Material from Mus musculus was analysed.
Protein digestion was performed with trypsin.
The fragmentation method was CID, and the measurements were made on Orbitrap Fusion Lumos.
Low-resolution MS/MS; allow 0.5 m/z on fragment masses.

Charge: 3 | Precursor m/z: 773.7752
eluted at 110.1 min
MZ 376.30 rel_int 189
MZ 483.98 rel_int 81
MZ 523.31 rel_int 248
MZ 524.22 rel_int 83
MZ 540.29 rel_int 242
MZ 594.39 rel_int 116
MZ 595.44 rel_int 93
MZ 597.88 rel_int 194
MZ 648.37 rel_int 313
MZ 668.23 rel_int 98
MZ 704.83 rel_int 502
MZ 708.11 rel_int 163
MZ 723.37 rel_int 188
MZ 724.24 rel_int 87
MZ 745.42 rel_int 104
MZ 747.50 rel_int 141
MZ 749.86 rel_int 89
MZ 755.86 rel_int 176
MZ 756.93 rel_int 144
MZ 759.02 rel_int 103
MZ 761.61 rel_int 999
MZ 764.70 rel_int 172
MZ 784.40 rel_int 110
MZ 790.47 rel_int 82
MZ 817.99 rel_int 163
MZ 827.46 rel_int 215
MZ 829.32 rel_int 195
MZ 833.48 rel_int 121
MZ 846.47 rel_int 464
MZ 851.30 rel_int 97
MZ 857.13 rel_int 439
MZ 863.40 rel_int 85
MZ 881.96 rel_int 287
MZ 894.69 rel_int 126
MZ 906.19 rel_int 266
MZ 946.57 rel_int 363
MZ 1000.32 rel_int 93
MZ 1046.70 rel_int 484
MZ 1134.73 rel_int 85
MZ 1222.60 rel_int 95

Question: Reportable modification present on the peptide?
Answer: Reportable modification: yes; a TMT 6/10/11-plex tag on K19.

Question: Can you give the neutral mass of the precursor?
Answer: The expression (m/z − 1.00728) × 3 evaluates to 2318.304 Da.

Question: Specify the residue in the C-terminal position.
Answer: It is lysine (K).

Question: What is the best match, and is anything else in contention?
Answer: QVTVEAGILLTDLHPQLDK[TMT6plex]
Estimated probability: 0.99

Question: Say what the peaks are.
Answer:
- y1, 376.30
- y6^2+, 483.98
- b5-NH3 or y7^2+, 540.29
- y8^2+, 597.88
- y9^2+, 648.37
- b7-NH3 or b13-H2O^2+, 668.23
- y10^2+, 704.83
- y11^2+, 761.61
- y12^2+, 817.99
- y5, 829.32
- y13^2+, 846.47
- y14^2+, 881.96
- b17-H2O^2+, 906.19
- y15^2+, 946.57
- y17^2+, 1046.70

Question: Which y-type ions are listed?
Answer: y1, y5, y6, y8, y9, y10, y11, y12, y13, y14, y15 and y17.

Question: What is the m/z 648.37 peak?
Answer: m/z 648.37 is labelled y9^2+, which refers to the last 9 residues (TDLHPQLDK), charge 2+.